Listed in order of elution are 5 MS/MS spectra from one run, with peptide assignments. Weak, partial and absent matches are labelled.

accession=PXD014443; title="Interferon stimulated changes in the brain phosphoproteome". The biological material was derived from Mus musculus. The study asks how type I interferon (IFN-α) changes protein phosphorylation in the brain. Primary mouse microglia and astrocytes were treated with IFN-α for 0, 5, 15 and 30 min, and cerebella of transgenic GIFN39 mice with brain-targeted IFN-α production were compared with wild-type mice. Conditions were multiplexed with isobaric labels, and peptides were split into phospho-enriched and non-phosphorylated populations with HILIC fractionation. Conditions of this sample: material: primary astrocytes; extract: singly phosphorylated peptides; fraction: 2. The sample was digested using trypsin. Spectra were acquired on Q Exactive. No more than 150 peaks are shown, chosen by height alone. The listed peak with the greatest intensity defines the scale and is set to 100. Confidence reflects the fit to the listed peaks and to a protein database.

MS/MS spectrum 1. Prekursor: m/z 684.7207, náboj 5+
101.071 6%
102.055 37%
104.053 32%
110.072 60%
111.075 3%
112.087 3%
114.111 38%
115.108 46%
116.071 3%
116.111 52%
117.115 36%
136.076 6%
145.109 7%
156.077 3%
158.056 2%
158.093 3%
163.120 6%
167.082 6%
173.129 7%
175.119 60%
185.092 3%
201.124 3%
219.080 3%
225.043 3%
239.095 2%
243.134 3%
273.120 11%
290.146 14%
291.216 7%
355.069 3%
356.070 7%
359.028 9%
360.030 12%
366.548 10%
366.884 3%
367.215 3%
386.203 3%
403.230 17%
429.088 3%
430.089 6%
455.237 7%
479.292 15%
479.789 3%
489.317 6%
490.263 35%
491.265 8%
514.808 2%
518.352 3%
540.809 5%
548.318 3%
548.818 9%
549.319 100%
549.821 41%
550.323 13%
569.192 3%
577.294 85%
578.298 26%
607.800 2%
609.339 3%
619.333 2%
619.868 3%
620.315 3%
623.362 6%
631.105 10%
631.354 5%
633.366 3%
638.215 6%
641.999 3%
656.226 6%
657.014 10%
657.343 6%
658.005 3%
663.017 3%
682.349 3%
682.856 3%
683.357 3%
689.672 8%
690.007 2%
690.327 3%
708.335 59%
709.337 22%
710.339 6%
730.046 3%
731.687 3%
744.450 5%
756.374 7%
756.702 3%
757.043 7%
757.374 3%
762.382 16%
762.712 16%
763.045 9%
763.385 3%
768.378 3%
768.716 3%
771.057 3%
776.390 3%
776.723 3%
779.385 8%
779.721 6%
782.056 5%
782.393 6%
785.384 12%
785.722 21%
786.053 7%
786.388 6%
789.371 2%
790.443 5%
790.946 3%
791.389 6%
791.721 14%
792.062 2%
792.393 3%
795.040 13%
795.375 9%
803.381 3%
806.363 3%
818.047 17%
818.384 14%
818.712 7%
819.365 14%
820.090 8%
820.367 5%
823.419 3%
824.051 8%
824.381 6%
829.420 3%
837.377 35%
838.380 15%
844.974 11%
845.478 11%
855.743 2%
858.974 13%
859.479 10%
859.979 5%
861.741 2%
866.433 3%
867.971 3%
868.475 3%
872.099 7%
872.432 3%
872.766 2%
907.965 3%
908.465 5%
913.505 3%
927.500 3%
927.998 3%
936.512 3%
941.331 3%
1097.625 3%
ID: (itraq4)-K(itraq4)TPEGRAS(ph)PALGSGHHDGSGDSLEMSSLDR
Match confidence: 0.98
Elemental formula: C131[13C]6H224N43[15N]2O53PS; Error: -4.2 ppm; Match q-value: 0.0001
What each peak is: 175.119 y1, 290.146 y2, 403.230 y3, 490.263 y4, 577.294 y5, 708.335 y6, 837.377 y7, 518.352 b2, 744.450 b4, 479.292 b6²⁺, 514.808 b7²⁺, 682.349 b10²⁺, 455.237 b10³⁺, 907.965 b15²⁺, 689.672 b17³⁺, 795.040 b21³⁺, 824.051 b22³⁺, 861.741 b23³⁺, 158.093 y1-NH3, 273.120 y2-NH3, 386.203 y3-NH3, 690.327 y6-H2O, 819.365 y7-H2O, 1097.625 b8-H3PO4, 549.319 b8-H3PO4²⁺, 633.366 b10-H3PO4²⁺, 790.443 b14-H3PO4²⁺, 858.974 b15-H3PO4²⁺, 927.500 b16-H3PO4²⁺, 173.129 int(SL-CO), 201.124 int(SL), 219.080 int(MS), 243.134 int(LE), 102.055 E immonium, 104.053 M immonium, 110.072 H immonium, 112.087 R-NH3 immonium, 145.109 intact tag, 114.111 reporter, 115.108 reporter, 116.111 reporter, 117.115 reporter, 111.075 H immonium+i, 479.789 b6²⁺+i, 491.265 y4+i, 549.821 b8-H3PO4²⁺+i, 550.323 b8-H3PO4²⁺+2i, 578.298 y5+i, 682.856 b10²⁺+i, 683.357 b10²⁺+2i, 690.007 b17³⁺+i, 709.337 y6+i, 710.339 y6+2i, 790.946 b14-H3PO4²⁺+i, 795.375 b21³⁺+i, 820.367 y7-H2O+i, 824.381 b22³⁺+i, 838.380 y7+i, 859.479 b15-H3PO4²⁺+i, 859.979 b15-H3PO4²⁺+2i, 908.465 b15²⁺+i, 927.998 b16-H3PO4²⁺+i

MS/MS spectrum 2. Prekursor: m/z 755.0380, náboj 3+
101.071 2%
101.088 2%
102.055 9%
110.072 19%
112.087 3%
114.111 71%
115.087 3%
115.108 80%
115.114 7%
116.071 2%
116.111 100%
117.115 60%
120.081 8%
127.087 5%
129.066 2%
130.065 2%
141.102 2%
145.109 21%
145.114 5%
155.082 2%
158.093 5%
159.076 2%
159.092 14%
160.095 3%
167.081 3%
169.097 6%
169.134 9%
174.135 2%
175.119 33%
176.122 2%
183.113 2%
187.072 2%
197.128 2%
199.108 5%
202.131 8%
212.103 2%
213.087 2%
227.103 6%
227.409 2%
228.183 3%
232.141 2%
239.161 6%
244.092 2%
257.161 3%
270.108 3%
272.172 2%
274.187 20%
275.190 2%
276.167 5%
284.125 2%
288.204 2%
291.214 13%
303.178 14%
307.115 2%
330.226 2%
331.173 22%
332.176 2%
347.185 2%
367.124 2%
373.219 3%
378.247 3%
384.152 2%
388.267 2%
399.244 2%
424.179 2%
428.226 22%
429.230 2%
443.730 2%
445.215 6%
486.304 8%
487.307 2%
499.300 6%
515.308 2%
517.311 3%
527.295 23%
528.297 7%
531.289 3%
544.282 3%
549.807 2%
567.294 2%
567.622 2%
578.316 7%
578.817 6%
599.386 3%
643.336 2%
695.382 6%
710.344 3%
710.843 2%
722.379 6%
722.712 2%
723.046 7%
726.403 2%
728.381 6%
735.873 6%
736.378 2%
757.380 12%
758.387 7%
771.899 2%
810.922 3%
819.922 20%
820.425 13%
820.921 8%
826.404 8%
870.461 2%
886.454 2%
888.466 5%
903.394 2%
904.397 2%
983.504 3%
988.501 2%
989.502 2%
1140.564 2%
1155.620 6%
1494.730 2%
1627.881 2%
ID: (itraq4)-GEPVPAWEGK(itraq4)S(ph)PEQEVR
Match confidence: 0.99
Elemental formula: C91[13C]6H152N25[15N]2O33P; Error: -0.2 ppm; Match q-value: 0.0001; From protein: Microtubule-associated protein 1A (Map1a, Q9QYR6); Location: 1638-1654
What each peak is: 175.119 y1, 274.187 y2, 531.289 y4, 757.380 y6, 202.131 b1, 331.173 b2, 428.226 b3, 527.295 b4, 695.382 b6, 158.093 y1-NH3, 257.161 y2-NH3, 826.404 y7-H3PO4, 549.807 y8-H3PO4²⁺, 1155.620 y9-H3PO4, 578.316 y9-H3PO4²⁺, 735.873 y11-H3PO4²⁺, 819.922 y13-H3PO4²⁺, 174.135 a1, 303.178 a2, 499.300 a4, 722.379 prec-H3PO4³⁺, 141.102 int(PA-CO), 159.076 int(EG-CO), 169.097 int(PA), 169.134 int(PV-CO), 187.072 int(EG), 197.128 int(PV), 199.108 int(EP-CO), 227.103 int(EP), 330.226 int(GK(itraq4)), 101.071 Q immonium, 102.055 E immonium, 112.087 R-NH3 immonium, 159.092 W immonium, 145.109 intact tag, 114.111 reporter, 115.108 reporter, 115.114 reporter, 116.111 reporter, 117.115 reporter, 160.095 W immonium+i, 176.122 y1+i, 275.190 y2+i, 332.176 b2+i, 429.230 b3+i, 528.297 b4+i, 578.817 y9-H3PO4²⁺+i, 722.712 prec-H3PO4³⁺+i, 736.378 y11-H3PO4²⁺+i, 758.387 y6+i, 820.425 y13-H3PO4²⁺+i, 820.921 y13-H3PO4²⁺+2i

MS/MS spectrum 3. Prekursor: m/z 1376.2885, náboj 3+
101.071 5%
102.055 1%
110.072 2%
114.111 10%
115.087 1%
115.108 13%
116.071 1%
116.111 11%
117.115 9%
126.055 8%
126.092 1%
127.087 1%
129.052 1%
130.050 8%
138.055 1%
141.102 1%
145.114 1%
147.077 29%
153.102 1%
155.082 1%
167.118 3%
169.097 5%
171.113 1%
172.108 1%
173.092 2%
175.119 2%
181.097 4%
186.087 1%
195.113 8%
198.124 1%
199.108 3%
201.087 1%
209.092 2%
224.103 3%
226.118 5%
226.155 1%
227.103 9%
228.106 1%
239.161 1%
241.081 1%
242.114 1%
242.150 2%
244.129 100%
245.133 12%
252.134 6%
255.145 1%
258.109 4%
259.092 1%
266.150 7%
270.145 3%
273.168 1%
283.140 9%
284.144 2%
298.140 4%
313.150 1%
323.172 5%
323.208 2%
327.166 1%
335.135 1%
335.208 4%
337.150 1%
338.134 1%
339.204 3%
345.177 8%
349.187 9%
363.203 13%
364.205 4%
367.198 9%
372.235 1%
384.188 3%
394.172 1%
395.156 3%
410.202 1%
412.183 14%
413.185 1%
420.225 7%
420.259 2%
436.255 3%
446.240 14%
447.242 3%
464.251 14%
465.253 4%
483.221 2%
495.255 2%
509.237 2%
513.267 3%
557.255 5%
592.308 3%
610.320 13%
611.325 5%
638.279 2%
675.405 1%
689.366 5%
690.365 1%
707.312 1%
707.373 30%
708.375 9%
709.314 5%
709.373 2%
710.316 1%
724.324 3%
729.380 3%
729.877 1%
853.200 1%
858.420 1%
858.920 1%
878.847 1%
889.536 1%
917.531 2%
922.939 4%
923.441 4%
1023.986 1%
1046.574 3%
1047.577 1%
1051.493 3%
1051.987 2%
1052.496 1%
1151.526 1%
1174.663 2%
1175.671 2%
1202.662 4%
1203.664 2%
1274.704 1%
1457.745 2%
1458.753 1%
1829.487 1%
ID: (itraq4)-QVFRLEEGVAS(ph)DEEEAEGAEPGSAPGQEPEAPPPATPQ
Match confidence: 0.90
Elemental formula: C170[13C]3H265N45[15N]O69P; Error: -0.3 ppm; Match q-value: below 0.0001; From protein: Myosin-14 (Myh14, Q6URW6); Location: 1963-2000
What each peak is: 147.077 y1, 244.129 y2, 345.177 y3, 513.267 y5, 610.320 y6, 707.373 y7, 273.168 b1, 372.235 b2, 675.405 b4, 917.531 b6, 1046.574 b7, 1202.662 b9, 130.050 y1-NH3, 226.118 y2-H2O, 227.103 y2-NH3, 327.166 y3-H2O, 495.255 y5-H2O, 592.308 y6-H2O, 689.366 y7-H2O, 1457.745 b12-H3PO4, 729.380 b12-H3PO4²⁺, 858.420 b14-H3PO4²⁺, 922.939 b15-H3PO4²⁺, 1051.493 b18-H3PO4²⁺, 1151.526 b20-H3PO4²⁺, 889.536 a6, 1174.663 a9, 127.087 int(PG-CO), 141.102 int(AP-CO), 155.082 int(PG), 167.118 int(PP-CO), 169.097 int(AP), 171.113 int(VA), 173.092 int(AT), 181.097 int(TP-H2O), 186.087 int(GQ), 195.113 int(PP), 199.108 int(TP), 201.087 int(EA), 224.103 int(PGS-H2O), 241.081 int(EE-H2O), 242.114 int(PGS), 252.134 int(PAT-H2O), 258.109 int(QE), 259.092 int(EE), 266.150 int(APP), 270.145 int(PAT), 283.140 int(PGQ), 298.140 int(AEP), 313.150 int(PGSA), 363.203 int(APPP), 367.198 int(PPAT), 410.202 int(PGSAP), 412.183 int(PGQE), 464.251 int(PPPAT), 509.237 int(PGQEP), 638.279 int(PGQEPE), 101.071 Q immonium, 102.055 E immonium, 114.111 reporter, 115.108 reporter, 116.111 reporter, 117.115 reporter, 228.106 y2-NH3+i, 245.133 y2+i, 284.144 int(PGQ)+i, 364.205 int(APPP)+i, 413.185 int(PGQE)+i, 465.253 int(PPPAT)+i, 611.325 y6+i, 690.365 y7-H2O+i, 708.375 y7+i, 709.373 y7+2i, 729.877 b12-H3PO4²⁺+i, 858.920 b14-H3PO4²⁺+i, 923.441 b15-H3PO4²⁺+i, 1047.577 b7+i, 1051.987 b18-H3PO4²⁺+i, 1052.496 b18-H3PO4²⁺+2i, 1175.671 a9+i, 1203.664 b9+i, 1458.753 b12-H3PO4+i

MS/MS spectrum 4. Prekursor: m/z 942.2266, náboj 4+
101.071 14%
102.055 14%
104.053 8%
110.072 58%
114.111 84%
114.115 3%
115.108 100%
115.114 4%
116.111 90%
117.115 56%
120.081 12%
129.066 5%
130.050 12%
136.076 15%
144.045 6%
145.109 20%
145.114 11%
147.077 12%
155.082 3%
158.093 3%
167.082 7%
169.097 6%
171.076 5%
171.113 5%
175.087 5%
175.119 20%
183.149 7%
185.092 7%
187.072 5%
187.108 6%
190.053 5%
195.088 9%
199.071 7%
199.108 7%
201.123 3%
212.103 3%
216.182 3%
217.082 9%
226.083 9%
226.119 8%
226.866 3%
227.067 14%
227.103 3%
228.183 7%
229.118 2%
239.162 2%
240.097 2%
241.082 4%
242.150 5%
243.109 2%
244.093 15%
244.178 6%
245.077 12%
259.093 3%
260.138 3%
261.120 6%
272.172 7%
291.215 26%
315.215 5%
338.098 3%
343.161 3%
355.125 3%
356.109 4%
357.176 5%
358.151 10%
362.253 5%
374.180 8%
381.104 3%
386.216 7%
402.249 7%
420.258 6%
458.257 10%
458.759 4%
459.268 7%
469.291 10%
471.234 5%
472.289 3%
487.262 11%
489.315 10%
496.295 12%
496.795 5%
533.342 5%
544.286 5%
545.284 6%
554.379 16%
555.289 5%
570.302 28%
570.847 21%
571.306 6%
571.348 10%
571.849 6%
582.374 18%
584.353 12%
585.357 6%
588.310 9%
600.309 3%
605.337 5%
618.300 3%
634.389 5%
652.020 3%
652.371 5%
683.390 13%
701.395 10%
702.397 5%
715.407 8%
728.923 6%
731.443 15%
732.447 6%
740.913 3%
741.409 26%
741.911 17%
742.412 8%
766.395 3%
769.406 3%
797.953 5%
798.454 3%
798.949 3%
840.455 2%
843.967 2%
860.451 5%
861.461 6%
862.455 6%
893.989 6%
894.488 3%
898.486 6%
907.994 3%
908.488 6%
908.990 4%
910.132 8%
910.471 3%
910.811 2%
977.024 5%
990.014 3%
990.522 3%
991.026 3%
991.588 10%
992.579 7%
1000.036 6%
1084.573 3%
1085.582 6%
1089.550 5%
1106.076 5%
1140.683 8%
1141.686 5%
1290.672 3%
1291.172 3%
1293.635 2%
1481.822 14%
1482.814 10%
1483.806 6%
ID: (itraq4)-VASLS(ph)PART(ph)PPASLYHGYLPENGVLRPEPTK(itraq4)
Match confidence: 0.85
Elemental formula: C158[13C]6H263N43[15N]2O52P2; Error: -4.3 ppm; From protein: Synaptopodin (Synpo, Q8CC35); Location: 761-791
What each peak is: 291.215 y1, 489.315 y3, 715.407 y5, 1140.683 y9, 570.847 y9²⁺, 740.913 y12²⁺, 605.337 y15³⁺, 860.451 y22³⁺, 244.178 b1, 315.215 b2, 402.249 b3, 472.289 y3-NH3, 683.390 y11-H2O²⁺, 898.486 y15-H2O²⁺, 584.353 b5-H3PO4, 1089.550 b9-H3PO4, 545.284 b9-H3PO4²⁺, 216.182 a1, 358.151 int(YHG), 471.234 int(LYHG), 102.055 E immonium, 110.072 H immonium, 136.076 Y immonium, 145.109 intact tag, 114.111 reporter, 114.115 reporter, 115.108 reporter, 115.114 reporter, 116.111 reporter, 117.115 reporter, 571.348 y9²⁺+i, 571.849 y9²⁺+2i, 585.357 b5-H3PO4+i, 1141.686 y9+i

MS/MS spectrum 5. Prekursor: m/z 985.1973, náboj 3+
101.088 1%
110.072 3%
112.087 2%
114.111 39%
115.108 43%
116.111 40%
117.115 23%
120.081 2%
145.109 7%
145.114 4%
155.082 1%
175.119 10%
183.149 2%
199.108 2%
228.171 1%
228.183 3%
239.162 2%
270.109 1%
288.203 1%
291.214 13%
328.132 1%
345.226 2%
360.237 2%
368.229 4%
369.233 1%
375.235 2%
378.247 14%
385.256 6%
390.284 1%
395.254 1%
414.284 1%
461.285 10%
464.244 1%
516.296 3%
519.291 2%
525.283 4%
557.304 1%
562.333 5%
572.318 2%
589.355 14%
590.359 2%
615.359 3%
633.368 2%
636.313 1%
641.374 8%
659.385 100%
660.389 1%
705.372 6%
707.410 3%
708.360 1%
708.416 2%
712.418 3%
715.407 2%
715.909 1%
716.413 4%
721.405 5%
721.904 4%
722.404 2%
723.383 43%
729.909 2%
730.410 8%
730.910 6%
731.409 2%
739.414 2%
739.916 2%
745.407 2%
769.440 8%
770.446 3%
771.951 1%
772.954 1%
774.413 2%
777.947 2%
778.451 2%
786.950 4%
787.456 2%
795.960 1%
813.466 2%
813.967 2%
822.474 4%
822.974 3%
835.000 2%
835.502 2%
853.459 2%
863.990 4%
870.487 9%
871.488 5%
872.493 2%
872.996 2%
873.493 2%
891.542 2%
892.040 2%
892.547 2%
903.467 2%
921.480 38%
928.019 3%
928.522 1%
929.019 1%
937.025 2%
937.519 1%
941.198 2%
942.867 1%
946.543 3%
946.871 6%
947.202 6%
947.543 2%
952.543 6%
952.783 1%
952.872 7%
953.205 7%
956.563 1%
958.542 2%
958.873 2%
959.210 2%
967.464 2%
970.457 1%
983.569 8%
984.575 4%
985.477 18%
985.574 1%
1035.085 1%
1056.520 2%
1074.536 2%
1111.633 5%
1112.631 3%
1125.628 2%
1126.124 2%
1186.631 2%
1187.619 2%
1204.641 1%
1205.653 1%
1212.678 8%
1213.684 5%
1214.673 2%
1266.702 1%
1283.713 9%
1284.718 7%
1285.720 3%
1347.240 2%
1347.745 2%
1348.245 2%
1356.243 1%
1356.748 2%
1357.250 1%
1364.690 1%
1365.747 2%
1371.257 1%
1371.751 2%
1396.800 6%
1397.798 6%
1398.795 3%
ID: (itraq4)-K(itraq4)GDSS(ph)AEELK(itraq4)LATQLTGPVMPIR
Match confidence: 0.50
Other contenders: (itraq4)-K(itraq4)GDS(ph)SAEELK(itraq4)LATQLTGPVMPIR (0.50)
From protein: Large ribosomal subunit protein eL13 (Rpl13, P47963); Location: 136-158
What each peak is for the leading candidate: 175.119 y1, 288.203 y2, 385.256 y3, 516.296 y4, 615.359 y5, 712.418 y6, 769.440 y7, 870.487 y8, 983.569 y9, 1111.633 y10, 1212.678 y11, 1283.713 y12, 1396.800 y13, 835.000 y14²⁺, 891.542 y15²⁺, 589.355 b3, 368.229 y3-NH3, 853.459 y8-NH3, 745.407 b5-H3PO4, 1074.536 b8-H3PO4, 1187.619 b9-H3PO4, 730.410 b10-H3PO4²⁺, 786.950 b11-H3PO4²⁺, 822.474 b12-H3PO4²⁺, 937.025 b14-H3PO4²⁺, 952.543 prec-H3PO4³⁺, 112.087 R-NH3 immonium, 145.109 intact tag, 114.111 reporter, 115.108 reporter, 116.111 reporter, 117.115 reporter, 369.233 y3-NH3+i, 590.359 b3+i, 730.910 b10-H3PO4²⁺+i, 731.409 b10-H3PO4²⁺+2i, 770.446 y7+i, 787.456 b11-H3PO4²⁺+i, 822.974 b12-H3PO4²⁺+i, 835.502 y14²⁺+i, 871.488 y8+i, 872.493 y8+2i, 873.493 y8+3i, 892.040 y15²⁺+i, 892.547 y15²⁺+2i, 937.519 b14-H3PO4²⁺+i, 952.872 prec-H3PO4³⁺+i, 953.205 prec-H3PO4³⁺+2i, 984.575 y9+i, 985.574 y9+2i, 1112.631 y10+i, 1213.684 y11+i, 1284.718 y12+i, 1285.720 y12+2i, 1397.798 y13+i, 1398.795 y13+2i